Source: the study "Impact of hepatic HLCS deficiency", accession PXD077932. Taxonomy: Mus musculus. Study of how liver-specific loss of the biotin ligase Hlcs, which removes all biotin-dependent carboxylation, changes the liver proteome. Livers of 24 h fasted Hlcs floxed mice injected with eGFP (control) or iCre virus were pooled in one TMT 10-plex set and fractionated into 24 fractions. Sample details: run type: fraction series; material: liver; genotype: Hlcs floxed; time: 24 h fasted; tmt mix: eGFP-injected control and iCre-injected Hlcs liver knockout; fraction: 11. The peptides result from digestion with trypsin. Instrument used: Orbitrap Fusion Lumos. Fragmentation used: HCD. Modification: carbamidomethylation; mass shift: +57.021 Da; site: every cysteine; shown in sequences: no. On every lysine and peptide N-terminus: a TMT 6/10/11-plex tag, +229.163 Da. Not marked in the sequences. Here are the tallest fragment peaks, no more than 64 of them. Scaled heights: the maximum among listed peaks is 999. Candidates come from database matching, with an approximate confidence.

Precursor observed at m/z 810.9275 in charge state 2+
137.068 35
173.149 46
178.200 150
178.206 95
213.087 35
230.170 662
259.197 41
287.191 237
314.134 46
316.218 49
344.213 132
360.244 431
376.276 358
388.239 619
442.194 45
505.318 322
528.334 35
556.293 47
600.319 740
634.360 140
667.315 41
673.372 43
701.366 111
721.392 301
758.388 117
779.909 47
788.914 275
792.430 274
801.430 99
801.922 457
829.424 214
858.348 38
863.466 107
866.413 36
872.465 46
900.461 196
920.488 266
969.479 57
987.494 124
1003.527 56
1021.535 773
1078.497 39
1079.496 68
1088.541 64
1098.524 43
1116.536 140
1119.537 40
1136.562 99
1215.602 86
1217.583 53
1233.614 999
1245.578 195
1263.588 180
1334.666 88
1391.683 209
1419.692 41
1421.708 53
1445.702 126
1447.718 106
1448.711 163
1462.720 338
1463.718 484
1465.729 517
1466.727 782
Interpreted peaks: internal-PD at 213.087, tag ion at 230.170, a(1) at 259.197, b(1) at 287.191, internal-TPD at 314.134, a(2) at 360.244, y(1) at 376.276, b(2) at 388.239, internal-PDTGA at 442.194, y(2) at 505.318, b(4) at 600.319, y(3) at 634.360, a(5) at 673.372, b(5) at 701.366, y(4) at 721.392, b(6) at 758.388, y(5) at 792.430, a(7) at 801.430, parent-H2O++ at 801.922, b(7) at 829.424, y(6) at 863.466, a(8) at 872.465, b(8) at 900.461, y(7) at 920.488, b(9)-H2O at 969.479, b(9) at 987.494, y(8)-H2O at 1003.527, y(8) at 1021.535, a(10) at 1088.541, b(10)-H2O at 1098.524, b(10) at 1116.536, y(9)-NH3 at 1119.537, y(9) at 1136.562, y(10)-H2O at 1215.602, a(11) at 1217.583, y(10) at 1233.614, b(11) at 1245.578, y(11) at 1334.666
Proposed peptides:
  GTPDTGAASEEK: near certain
Molecular formula: C62[13C]8H115N15[15N]2O26 | Theoretical neutral mass: 1619.8408 Da | Precursor error: -0.2 ppm | Explained intensity: 68% | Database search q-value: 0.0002 | Taxon: Mus musculus